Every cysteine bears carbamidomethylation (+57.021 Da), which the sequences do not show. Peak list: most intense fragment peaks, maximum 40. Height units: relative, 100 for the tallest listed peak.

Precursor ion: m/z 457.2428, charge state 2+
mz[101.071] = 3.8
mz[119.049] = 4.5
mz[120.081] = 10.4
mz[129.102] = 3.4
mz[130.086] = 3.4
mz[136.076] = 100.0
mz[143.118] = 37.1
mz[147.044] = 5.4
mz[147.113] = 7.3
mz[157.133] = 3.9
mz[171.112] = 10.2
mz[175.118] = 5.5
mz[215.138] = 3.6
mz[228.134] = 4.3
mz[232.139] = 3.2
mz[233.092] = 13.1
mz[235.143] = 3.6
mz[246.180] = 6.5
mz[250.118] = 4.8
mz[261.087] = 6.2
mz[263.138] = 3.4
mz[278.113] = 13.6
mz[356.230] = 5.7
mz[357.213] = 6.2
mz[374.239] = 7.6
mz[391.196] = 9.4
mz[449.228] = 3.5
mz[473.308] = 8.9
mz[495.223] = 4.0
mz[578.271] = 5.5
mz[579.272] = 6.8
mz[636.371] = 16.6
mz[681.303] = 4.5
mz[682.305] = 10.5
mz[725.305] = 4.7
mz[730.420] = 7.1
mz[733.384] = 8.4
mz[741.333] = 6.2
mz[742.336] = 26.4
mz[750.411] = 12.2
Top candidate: YNYVQVK (99%)
Calculated monoisotopic mass: 912.4705 Da
Mass error: +0.6 ppm
Matched intensity: 57%
Bonds covered: 6 of 6
Ion assignments: 147.113 is y1, 246.180 is y2, 374.239 is y3, 473.308 is y4, 636.371 is y5, 750.411 is y6, 278.113 is b2, 129.102 is y1-H2O, 130.086 is y1-NH3, 356.230 is y3-H2O, 357.213 is y3-NH3, 733.384 is y6-NH3, 261.087 is b2-NH3, 250.118 is a2, 228.134 is int(VQ), 235.143 is int(YV-CO), 263.138 is int(YV), 391.196 is int(YVQ), 101.071 is Q immonium, 136.076 is Y immonium

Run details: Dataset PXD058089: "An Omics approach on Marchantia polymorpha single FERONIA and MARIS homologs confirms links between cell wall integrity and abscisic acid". Organism(s): Marchantia polymorpha. Experimental condition: run type: fraction series; material: thallus with rhizoids; pooled conditions: Tak-1, Tak-2, Mpfer-1, Mpmri-1; extract: strong cation exchange fractionation; fraction: SCX fraction 7. Digestion of the proteins employed trypsin. MS2 spectra: HCD, acquired on Q Exactive Plus.